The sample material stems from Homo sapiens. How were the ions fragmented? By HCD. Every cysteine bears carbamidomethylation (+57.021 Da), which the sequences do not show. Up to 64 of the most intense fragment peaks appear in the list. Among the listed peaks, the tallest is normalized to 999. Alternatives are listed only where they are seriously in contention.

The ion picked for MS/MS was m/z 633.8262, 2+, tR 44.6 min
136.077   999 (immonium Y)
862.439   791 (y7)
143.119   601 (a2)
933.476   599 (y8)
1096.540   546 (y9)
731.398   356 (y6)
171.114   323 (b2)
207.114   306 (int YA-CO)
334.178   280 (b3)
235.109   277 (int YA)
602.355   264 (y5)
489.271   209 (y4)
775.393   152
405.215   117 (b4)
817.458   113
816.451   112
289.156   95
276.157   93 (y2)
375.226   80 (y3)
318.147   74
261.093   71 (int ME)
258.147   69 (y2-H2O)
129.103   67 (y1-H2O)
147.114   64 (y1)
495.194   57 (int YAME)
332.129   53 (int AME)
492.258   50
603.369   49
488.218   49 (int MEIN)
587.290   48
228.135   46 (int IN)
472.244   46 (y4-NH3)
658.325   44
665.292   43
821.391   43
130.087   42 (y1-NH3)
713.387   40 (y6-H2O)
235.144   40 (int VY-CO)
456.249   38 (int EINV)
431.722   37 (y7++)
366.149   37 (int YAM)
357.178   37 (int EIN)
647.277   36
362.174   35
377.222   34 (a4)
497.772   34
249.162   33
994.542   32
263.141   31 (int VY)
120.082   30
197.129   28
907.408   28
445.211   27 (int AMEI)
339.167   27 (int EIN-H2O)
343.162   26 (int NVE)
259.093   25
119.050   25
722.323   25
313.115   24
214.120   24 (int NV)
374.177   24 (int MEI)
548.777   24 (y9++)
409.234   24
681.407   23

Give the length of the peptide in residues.
Residues: 11.

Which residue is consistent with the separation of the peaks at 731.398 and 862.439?
The gap comes to 131.041. The residue that fits is methionine (M), residue mass 131.040.

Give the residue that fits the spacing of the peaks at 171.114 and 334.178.
For a gap of 163.064, the match is tyrosine (Y), with residue mass 163.063.

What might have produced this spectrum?
  AVYAMEINVEK (prob. 99%)

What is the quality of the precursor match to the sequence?
The calculated m/z equals 633.8236; accordingly, the error equals +4.2 ppm.

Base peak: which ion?
m/z: 136.077 | Ion: immonium Y | Description: the immonium ion of tyrosine